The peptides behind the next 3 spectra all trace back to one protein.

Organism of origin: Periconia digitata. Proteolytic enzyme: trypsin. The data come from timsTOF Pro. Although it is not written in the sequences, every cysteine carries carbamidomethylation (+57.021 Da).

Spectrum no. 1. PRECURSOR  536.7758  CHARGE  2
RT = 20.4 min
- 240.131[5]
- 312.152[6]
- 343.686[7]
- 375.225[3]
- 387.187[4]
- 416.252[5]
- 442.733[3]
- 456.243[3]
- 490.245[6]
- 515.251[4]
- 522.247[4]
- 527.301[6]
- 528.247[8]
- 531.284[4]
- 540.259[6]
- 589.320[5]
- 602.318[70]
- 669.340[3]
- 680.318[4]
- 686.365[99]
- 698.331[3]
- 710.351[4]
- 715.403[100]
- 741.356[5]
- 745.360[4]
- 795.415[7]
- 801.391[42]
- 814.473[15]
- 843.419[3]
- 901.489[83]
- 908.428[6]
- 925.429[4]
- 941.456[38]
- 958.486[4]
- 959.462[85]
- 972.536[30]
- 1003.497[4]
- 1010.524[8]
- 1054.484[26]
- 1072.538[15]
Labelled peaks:
  375.225 y3+
  490.245 y4+
  589.320 y5+
  686.365 y6+
  343.686 y6++
  801.391 y7+
  959.462 y9+
  387.187 b4+
  698.331 b7+
  669.340 y6-NH3+
  941.456 y9-H2O+
  680.318 b7-H2O+
  908.428 b9-H2O+
  1072.538 precursor+
  312.152 int DPV
  540.259 int PVDID
Assignment: LGTDPVDIDK 99%

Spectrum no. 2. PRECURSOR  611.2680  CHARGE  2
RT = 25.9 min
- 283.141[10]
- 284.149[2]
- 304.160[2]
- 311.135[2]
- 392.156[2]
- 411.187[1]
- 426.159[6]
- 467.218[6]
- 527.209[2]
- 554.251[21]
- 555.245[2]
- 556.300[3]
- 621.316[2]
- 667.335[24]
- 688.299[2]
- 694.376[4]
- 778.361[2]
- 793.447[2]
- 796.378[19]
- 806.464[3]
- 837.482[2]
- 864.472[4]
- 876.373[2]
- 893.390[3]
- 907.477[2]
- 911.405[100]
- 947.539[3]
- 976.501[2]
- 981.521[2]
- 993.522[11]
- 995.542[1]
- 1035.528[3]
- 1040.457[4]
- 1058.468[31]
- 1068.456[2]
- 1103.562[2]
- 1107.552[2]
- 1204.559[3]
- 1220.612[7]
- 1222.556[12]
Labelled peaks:
  304.160 y2+
  467.218 y3+
  554.251 y4+
  667.335 y5+
  796.378 y6+
  911.405 y7+
  1058.468 y8+
  311.135 b2+
  426.159 b3+
  778.361 y6-H2O+
  893.390 y7-H2O+
  1040.457 y8-H2O+
  283.141 a2+
Assignment: YFDELSYER 99%

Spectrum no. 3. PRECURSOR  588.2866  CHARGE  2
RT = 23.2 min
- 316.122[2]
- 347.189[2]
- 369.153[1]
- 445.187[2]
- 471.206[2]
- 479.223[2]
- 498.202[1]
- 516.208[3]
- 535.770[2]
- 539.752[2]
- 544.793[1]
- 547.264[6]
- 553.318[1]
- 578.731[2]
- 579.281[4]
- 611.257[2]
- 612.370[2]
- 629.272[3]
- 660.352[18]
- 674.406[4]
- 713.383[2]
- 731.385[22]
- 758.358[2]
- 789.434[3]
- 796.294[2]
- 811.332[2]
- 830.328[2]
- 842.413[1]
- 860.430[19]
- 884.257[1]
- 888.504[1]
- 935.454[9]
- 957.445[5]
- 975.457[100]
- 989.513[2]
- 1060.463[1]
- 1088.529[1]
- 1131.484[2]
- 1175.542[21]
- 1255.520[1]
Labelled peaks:
  347.189 y3+
  547.264 y5+
  660.352 y6+
  731.385 y7+
  860.430 y8+
  975.457 y9+
  1088.529 y10+
  445.187 b4+
  758.358 b7+
  713.383 y7-H2O+
  842.413 y8-H2O+
  957.445 y9-H2O+
  479.223 y9-H2O++
  535.770 y10-H2O++
  579.281 precursor-H2O++
Assignment: SIDEALEAAEK 99%

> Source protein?
Carbamoyl phosphate synthase arginine-specific large chain, mitochondrial (PDIGIT_LOCUS4628, A0A9W4U9L6).

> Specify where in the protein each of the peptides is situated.
SIDEALEAAEK (236-246), YFDELSYER (693-701), LGTDPVDIDK (739-748).

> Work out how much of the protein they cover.
They account for 30 of the protein's 1168 residues (3%).